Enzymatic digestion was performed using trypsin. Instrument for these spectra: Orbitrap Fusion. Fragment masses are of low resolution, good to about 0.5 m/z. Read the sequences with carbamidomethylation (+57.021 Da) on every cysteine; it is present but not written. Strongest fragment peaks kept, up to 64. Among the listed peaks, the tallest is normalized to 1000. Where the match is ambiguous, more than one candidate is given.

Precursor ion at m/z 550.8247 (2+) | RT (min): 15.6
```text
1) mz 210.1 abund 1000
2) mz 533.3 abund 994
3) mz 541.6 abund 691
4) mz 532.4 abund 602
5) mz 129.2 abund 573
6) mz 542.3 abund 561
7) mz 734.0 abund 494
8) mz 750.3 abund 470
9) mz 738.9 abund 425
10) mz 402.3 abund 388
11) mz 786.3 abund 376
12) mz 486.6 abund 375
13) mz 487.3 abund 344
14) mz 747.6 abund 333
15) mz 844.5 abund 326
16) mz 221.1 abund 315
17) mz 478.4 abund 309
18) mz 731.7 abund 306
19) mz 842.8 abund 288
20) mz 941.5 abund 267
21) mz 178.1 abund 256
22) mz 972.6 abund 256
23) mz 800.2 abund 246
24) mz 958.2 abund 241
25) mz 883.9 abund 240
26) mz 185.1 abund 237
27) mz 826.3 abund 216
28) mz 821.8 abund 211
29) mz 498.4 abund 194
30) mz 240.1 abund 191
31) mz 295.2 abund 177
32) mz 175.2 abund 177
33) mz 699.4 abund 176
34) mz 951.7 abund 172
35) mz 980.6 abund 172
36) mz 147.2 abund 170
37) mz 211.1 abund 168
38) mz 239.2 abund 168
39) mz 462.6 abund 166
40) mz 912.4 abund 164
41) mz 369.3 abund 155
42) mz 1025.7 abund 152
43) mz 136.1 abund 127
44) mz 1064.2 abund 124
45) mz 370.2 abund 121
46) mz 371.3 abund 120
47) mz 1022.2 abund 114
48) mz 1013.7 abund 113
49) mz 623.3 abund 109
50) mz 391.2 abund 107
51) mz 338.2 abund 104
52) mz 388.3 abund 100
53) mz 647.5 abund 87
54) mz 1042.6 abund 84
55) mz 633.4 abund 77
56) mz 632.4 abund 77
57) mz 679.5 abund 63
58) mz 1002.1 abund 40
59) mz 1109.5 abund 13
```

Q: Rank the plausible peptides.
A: KQLVDDVRK (0.99)

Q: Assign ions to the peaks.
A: {"129.2": "y1-18", "147.2": "y1", "239.2": "b2-18", "240.1": "b2-17", "402.3": "y3", "541.6": "parent-18^2", "632.4": "y5", "699.4": "b6", "731.7": "y6", "844.5": "y7", "972.6": "y8"}

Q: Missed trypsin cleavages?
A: 2 altogether: after K1 and R8.